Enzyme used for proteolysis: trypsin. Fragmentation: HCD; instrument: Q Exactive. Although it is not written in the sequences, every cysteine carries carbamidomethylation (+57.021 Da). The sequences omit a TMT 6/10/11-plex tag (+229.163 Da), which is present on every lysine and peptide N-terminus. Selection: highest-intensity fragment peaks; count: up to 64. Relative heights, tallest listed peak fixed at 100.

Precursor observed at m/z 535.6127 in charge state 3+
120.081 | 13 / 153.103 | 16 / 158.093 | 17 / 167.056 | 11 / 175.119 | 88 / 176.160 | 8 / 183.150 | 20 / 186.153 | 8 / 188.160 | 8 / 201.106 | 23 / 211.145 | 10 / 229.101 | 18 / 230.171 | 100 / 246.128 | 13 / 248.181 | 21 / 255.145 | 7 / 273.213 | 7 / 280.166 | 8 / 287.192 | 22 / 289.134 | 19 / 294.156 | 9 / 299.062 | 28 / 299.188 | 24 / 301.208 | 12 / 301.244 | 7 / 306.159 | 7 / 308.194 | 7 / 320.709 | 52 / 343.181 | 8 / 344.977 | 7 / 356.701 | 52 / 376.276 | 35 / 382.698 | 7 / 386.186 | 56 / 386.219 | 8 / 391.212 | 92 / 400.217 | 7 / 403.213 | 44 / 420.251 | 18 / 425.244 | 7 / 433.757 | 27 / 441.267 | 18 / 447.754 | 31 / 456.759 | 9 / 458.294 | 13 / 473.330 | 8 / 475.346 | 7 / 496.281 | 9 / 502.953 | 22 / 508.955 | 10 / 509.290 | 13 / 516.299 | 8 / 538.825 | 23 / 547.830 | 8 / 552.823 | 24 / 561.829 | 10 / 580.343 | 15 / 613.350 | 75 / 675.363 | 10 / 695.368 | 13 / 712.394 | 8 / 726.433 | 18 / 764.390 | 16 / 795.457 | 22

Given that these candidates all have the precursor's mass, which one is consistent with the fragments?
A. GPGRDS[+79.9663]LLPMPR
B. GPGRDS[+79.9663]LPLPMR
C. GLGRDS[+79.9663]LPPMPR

GPGRDS[+79.9663]LPLPMR, option B. Matched b and y ions stand at 9 for A, 11 for B and 3 for C.

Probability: 99%
Identified fragments: tag ion = 230.171 | b6-H3PO4²⁺ = 391.212 | y1 = 175.119 | y5 = 613.350 | y3-NH3 = 386.186 | b5²⁺ = 356.701 | y3 = 403.213 | b7-H3PO4²⁺ = 447.754 | b9-H3PO4²⁺ = 552.823 | b4²⁺ = 299.188 | int. PM-CO = 201.106 | y7-H3PO4 = 795.457 | prec-H3PO4³⁺ = 502.953 | b1 = 287.192 | int. LP-CO = 183.150 | y2-NH3 = 289.134 | b3 = 441.267 | y6 = 726.433 | int. PM = 229.101 | y1-NH3 = 158.093 | b4-NH3 = 580.343 | b5-NH3 = 695.368 | int. LP = 211.145 | b8-H3PO4²⁺ = 496.281 | y4 = 516.299 | b5 = 712.394 | y2 = 306.159